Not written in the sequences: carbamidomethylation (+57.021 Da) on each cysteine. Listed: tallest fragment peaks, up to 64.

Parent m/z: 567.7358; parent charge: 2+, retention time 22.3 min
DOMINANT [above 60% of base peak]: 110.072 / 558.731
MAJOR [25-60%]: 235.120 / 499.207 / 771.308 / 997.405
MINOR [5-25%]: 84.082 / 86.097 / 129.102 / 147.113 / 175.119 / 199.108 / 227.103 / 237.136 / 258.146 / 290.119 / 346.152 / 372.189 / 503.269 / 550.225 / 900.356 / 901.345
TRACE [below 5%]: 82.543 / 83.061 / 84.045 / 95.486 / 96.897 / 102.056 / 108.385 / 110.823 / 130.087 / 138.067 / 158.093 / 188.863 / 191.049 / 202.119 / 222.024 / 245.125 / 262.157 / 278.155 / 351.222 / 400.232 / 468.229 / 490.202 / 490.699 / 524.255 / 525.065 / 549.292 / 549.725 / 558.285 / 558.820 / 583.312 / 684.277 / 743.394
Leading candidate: HPESN(+0.98)FCSR
P(correct): 0.95
Mods: deamidation on N5 | Species: Mus musculus | Measured neutral mass: 1133.457 Da | Order not shown by the fragments: N5-S8
Marked peaks: 175.119 y(1); 684.277 y(5); 771.308 y(6); 900.356 y(7); 997.405 y(8); 499.207 y(8)(2+); 235.120 b(2); 158.093 y(1)-NH3; 245.125 y(2)-NH3; 490.202 y(8)-H2O(2+); 346.152 b(3)-H2O; 558.731 precursor-H2O(2+); 199.108 int PE-CO; 227.103 int PE; 84.045 immonium E-H2O; 102.056 immonium E; 110.072 immonium H; 490.699 y(8)-H2O(2+)+i

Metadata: This one is from Mus musculus. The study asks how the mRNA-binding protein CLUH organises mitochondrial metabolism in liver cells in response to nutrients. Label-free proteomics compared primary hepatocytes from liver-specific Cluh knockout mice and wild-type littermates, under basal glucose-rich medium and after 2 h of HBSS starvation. Proteolytic enzyme: trypsin. Mass spectrometer: Q Exactive. Fragmentation method: HCD.